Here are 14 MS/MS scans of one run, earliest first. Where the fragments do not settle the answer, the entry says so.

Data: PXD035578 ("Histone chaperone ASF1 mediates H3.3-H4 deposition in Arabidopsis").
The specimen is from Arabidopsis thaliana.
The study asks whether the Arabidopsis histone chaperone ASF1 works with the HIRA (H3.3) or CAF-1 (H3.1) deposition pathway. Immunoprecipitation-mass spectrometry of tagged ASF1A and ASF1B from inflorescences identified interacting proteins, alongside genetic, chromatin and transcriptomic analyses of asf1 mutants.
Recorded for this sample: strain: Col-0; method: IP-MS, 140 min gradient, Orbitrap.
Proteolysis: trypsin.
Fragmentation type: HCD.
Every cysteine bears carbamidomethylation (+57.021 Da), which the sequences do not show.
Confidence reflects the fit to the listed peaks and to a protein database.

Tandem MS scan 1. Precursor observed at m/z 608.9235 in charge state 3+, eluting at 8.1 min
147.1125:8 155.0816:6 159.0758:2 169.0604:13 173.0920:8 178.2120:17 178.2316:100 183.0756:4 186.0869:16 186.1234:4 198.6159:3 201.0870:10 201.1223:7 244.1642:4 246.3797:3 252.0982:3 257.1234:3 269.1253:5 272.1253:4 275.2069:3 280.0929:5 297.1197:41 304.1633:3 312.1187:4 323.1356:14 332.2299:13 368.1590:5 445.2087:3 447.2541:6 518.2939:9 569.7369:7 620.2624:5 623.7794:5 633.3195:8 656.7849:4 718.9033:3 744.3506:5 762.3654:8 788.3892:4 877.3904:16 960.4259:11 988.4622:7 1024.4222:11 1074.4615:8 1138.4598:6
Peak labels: 147.1125 y1; 275.2069 y2; 332.2299 y3; 447.2541 y4; 518.2939 y5; 633.3195 y6; 762.3654 y7; 877.3904 y8; 1024.4222 y9; 1138.4598 y10; 569.7369 y10^2+; 620.2624 y11^2+; 744.3506 y7-18; 960.4259 y9-64; 1074.4615 y10-64; 169.0604 b2-18; 297.1197 b3-18; 368.1590 b4-18; 159.0758 a2; 257.1234 int GQA; 272.1253 int AEA
Match: EGQAEATNM[+15.9949]DEDADGKK
Confidence: near certain, 99%
Mass error: +0.4 ppm
Share of listed intensity explained: 44%
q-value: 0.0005

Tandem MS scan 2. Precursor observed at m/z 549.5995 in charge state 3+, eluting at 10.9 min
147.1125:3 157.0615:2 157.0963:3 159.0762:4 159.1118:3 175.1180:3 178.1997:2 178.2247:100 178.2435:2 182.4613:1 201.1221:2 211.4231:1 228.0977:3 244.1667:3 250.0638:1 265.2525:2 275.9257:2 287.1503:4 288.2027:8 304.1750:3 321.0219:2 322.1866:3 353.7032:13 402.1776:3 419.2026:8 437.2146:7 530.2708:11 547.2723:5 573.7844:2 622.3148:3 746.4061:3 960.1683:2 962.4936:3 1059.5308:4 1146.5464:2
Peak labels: 147.1125 y1; 547.2723 y5; 746.4061 y7; 1059.5308 y10; 530.2708 y10^2+; 573.7844 y11^2+; 622.3148 y12^2+; 159.0762 b2; 228.0977 b3-18
Match: SASSAPSPSQ[+0.9840]AKPSSEK
Confidence: very likely, 95%
Mass error: -1.7 ppm
Share of listed intensity explained: 18%
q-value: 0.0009

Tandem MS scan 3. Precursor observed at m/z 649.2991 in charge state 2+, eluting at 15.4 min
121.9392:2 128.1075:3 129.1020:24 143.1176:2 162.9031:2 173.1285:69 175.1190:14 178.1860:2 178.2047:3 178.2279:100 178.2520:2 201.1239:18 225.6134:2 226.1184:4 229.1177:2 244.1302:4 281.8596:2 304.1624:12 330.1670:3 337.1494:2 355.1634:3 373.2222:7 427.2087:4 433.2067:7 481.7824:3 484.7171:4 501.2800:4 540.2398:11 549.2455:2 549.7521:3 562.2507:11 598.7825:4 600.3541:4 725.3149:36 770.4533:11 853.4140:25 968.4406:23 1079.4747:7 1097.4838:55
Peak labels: 175.1190 y1; 304.1624 y2; 433.2067 y3; 562.2507 y4; 725.3149 y5; 853.4140 y6; 427.2087 y6^2+; 968.4406 y7; 484.7171 y7^2+; 1097.4838 y8; 549.2455 y8^2+; 598.7825 y9^2+; 201.1239 b2; 330.1670 b3; 1079.4747 y8-18; 540.2398 y8-18^2+; 173.1285 a2; 229.1177 int VE; 244.1302 int DK; 549.7521 y8^2+ iso1
Match: TVEDKYEEER
Confidence: near certain, 99%
Mass error: +0.2 ppm
Share of listed intensity explained: 63%
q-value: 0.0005

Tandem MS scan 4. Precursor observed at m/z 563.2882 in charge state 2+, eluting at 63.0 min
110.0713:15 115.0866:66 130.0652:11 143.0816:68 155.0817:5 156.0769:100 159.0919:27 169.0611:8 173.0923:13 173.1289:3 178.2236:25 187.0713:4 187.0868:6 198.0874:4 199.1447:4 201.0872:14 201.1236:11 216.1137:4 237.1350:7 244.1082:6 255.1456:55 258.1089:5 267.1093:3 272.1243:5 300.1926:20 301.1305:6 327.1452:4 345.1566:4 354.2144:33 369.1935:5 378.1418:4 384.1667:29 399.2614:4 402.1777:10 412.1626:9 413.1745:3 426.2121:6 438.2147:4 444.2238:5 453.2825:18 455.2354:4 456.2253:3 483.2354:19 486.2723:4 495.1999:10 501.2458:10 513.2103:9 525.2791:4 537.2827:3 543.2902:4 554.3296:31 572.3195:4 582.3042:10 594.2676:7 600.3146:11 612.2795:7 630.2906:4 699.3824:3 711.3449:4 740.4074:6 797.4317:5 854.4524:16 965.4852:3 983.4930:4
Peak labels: 156.0769 y1; 255.1456 y2; 354.2144 y3; 453.2825 y4; 554.3296 y5; 740.4074 y6; 797.4317 y7; 854.4524 y8; 983.4930 y9; 143.0816 b2; 272.1243 b3; 237.1350 y2-18; 965.4852 y9-18; 115.0866 a2; 169.0611 int EG-18; 173.0923 int AE-28; 173.1289 int TV-28; 187.0713 int EG; 199.1447 int VV; 201.0872 int AE; 201.1236 int TV; 216.1137 int GW-28; 244.1082 int GW; 258.1089 int AEG; 300.1926 int TVV; 301.1305 int GGW; 327.1452 int GWT-18; 345.1566 int GWT; 399.2614 int TVVV; 402.1777 int GGWT; 444.2238 int GWTV; 486.2723 int WTVV; 110.0713 Imm-H; 159.0919 Imm-W
Match: AAEGGWTVVVH
Confidence: near certain, 99%
Mass error: +0.3 ppm
Share of listed intensity explained: 72%
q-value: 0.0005

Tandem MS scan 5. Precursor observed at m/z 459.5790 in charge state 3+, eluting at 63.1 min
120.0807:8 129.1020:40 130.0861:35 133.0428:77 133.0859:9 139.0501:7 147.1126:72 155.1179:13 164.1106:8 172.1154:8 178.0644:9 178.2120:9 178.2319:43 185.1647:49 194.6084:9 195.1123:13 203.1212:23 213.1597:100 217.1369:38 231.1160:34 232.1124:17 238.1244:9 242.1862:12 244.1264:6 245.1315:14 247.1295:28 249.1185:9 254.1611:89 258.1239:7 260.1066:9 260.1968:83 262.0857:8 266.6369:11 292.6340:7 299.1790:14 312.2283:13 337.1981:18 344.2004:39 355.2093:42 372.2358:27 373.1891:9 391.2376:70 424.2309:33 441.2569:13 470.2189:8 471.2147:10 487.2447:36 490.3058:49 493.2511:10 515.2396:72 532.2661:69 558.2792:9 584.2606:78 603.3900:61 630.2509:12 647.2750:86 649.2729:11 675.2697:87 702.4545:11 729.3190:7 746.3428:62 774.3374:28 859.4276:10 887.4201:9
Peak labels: 147.1126 y1; 260.1968 y2; 391.2376 y3; 490.3058 y4; 603.3900 y5; 702.4545 y6; 254.1611 b2; 355.2093 b3; 515.2396 b4; 258.1239 b4^2+; 675.2697 b5; 774.3374 b6; 887.4201 b7; 129.1020 y1-18; 130.0861 y1-17; 242.1862 y2-18; 337.1981 b3-18; 249.1185 b4-18^2+; 487.2447 a4; 647.2750 a5; 746.3428 a6; 859.4276 a7; 312.2283 int VLV; 344.2004 int LVM; 373.1891 int CVL; 133.0428 Imm-C(cam)
Match: RPTCCVLVMLK
Confidence: near certain, 99%
Mass error: +1.0 ppm
Share of listed intensity explained: 59%
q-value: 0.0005

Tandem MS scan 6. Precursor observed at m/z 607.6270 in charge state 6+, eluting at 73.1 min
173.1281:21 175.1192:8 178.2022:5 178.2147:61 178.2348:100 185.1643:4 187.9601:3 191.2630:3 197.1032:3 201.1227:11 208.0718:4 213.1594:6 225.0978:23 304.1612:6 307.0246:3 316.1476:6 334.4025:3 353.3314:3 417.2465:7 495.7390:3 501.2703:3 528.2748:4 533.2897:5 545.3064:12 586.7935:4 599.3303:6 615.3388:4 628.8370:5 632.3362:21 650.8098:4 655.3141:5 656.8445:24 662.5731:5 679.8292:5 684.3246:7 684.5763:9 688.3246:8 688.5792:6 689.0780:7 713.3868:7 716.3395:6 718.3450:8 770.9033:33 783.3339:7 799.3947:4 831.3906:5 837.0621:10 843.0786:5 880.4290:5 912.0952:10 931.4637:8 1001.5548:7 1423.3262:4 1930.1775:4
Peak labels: 175.1192 y1; 304.1612 y2; 417.2465 y3; 545.3064 y4; 632.3362 y5; 718.3450 y11^2+; 225.0978 b2; 528.2748 y4-17; 197.1032 a2
Match: SHSSAGFRPLDFHQQQQRPHFEDQFSQLER picked at isotope +1
Confidence: toss-up, 60%

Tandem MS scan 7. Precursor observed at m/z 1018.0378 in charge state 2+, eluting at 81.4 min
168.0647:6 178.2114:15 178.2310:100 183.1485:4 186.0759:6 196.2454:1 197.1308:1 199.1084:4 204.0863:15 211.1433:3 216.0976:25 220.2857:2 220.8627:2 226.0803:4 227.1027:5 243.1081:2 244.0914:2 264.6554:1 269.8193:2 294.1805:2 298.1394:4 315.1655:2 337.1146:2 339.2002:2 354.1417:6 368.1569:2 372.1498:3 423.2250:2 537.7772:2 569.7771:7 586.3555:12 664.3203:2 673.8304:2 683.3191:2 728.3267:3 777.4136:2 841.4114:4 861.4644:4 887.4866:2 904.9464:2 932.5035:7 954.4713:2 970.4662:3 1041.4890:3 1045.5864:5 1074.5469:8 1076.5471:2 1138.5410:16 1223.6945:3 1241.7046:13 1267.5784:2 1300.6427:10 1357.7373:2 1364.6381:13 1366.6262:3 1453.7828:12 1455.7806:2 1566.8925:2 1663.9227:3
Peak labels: 586.3555 y5; 861.4644 y8; 932.5035 y9; 1045.5864 y10; 1241.7046 y12; 1453.7828 y14; 1663.9227 y16; 244.0914 b2; 372.1498 b3; 1223.6945 y12-18; 887.4866 y17-18^2+; 226.0803 b2-18; 354.1417 b3-18; 216.0976 a2; 339.2002 int QPL; 423.2250 int PLPD
Match: ENQPLPDPVLASSTPQTIK
Confidence: near certain, 99%
Mass error: -1.1 ppm
Share of listed intensity explained: 27%
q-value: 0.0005

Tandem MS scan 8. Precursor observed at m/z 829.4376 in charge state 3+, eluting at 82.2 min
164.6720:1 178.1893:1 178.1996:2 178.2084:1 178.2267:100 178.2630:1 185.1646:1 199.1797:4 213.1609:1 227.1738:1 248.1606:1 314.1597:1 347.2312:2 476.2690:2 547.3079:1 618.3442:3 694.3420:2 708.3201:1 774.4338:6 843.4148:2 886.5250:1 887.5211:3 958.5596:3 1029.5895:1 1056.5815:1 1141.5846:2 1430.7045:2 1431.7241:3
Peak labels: 248.1606 y2; 347.2312 y3; 476.2690 y4; 547.3079 y5; 618.3442 y6; 774.4338 y8; 887.5211 y9; 958.5596 y10; 1029.5895 y11; 1431.7241 y15; 213.1609 b2; 185.1646 a2
Match: LVKPQESTTASEDAAALGVAAEVTK
Confidence: very likely, 90%
Mass error: -0.1 ppm
Share of listed intensity explained: 18%
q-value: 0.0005

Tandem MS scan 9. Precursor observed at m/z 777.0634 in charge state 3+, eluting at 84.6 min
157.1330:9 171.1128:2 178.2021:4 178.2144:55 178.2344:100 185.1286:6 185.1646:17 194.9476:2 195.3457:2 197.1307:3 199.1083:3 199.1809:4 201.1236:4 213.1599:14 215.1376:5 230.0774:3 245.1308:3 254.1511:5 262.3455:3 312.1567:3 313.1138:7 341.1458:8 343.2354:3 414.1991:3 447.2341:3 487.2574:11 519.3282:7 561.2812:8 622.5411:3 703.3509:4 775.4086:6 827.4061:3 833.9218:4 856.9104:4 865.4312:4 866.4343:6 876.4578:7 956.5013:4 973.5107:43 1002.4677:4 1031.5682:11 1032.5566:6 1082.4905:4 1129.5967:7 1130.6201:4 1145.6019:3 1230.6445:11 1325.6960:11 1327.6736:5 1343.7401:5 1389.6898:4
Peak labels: 519.3282 y4; 1031.5682 y9; 1145.6019 y10; 1389.6898 y12; 865.4312 y15^2+; 213.1599 b2; 1325.6960 y12-64; 856.9104 y15-17^2+; 185.1646 a2
Match: LVISGEPENPM[+15.9949]NPWGATPFKK picked at isotope +1
Confidence: very likely, 85%
Share of listed intensity explained: 17%
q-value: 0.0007

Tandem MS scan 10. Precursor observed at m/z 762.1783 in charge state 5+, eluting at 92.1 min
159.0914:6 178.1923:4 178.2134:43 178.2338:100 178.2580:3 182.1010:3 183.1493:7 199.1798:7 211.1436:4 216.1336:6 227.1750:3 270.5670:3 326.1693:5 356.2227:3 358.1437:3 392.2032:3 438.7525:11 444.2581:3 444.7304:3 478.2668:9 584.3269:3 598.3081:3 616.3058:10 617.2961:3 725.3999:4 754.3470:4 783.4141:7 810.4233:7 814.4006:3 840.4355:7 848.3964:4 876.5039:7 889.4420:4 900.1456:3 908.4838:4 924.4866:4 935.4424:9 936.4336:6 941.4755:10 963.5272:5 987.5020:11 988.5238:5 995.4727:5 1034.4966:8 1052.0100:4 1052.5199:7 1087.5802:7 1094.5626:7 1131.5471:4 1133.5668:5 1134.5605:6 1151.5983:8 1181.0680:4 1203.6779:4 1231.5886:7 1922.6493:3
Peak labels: 478.2668 y4; 783.4141 y7; 840.4355 y8; 987.5020 y9; 1231.5886 y11; 616.3058 y11^2+; 216.1336 b2; 159.0914 Imm-W
Match: SKPIDPTQHVVFYNPTHDQLWAPM[+15.9949]FGPAHPYAK picked at isotope +1
Confidence: toss-up, 60%

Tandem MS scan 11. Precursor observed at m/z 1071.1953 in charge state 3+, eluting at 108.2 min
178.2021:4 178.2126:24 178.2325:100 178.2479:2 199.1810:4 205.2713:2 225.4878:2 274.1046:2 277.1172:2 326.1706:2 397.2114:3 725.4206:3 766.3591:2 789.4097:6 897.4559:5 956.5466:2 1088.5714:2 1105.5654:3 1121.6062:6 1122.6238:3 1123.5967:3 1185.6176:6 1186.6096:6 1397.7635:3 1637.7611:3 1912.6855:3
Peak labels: 789.4097 y7; 1088.5714 y10; 1185.6176 y11; 1105.5654 b9; 725.4206 y7-64; 199.1810 a2
Match: IIWEHSPEISGNSGEIFEPGLEPEGM[+15.9949]LVK picked at isotope +1
Confidence: toss-up, 60%

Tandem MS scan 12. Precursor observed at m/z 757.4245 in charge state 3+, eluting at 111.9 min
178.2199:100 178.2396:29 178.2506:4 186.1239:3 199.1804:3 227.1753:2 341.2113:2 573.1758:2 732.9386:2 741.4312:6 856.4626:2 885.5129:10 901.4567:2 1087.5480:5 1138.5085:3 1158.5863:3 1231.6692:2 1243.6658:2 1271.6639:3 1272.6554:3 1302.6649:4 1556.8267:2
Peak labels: 885.5129 y9; 1087.5480 b9; 1158.5863 b10; 1271.6639 b11; 1243.6658 a11
Match: LREFPVTEDALLPVGTSLGVR picked at isotope +1
Confidence: toss-up, 60%

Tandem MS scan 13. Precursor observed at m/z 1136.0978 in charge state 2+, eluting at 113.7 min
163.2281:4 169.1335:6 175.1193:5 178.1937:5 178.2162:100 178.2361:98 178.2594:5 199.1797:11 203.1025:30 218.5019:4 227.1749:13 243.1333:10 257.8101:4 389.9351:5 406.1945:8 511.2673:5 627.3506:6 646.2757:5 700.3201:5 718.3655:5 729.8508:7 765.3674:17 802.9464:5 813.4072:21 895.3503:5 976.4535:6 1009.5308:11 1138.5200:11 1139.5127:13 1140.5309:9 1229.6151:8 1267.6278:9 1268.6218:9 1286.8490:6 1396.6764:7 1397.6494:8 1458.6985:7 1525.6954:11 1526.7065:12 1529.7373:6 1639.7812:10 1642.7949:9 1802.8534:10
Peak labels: 203.1025 y2; 227.1749 b2; 627.3506 b5; 813.4072 b7; 1009.5308 b9; 1229.6151 b11; 1458.6985 b13; 729.8508 b13^2+; 1529.7373 b14; 765.3674 b14^2+; 1642.7949 b15; 199.1797 a2
Match: ILREDGEPVGYNDALITVLPS
Confidence: very likely, 90%
Mass error: +0.7 ppm
Share of listed intensity explained: 26%
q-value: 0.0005

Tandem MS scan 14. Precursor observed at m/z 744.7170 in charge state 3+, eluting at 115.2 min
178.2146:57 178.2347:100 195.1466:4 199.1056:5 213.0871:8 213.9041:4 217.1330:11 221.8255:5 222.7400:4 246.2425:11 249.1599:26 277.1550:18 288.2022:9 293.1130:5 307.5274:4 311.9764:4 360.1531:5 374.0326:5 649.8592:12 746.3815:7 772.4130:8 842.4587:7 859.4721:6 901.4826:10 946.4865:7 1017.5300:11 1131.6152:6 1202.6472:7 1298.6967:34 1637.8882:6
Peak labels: 746.3815 y6; 859.4721 y7; 946.4865 y8; 1017.5300 y9; 1298.6967 y12; 649.8592 y12^2+; 277.1550 b2; 249.1599 a2; 360.1531 int DPF
Match: LYEAPDPFPALASIAEQDRK picked at isotope +1
Confidence: very likely, 90%
Share of listed intensity explained: 31%
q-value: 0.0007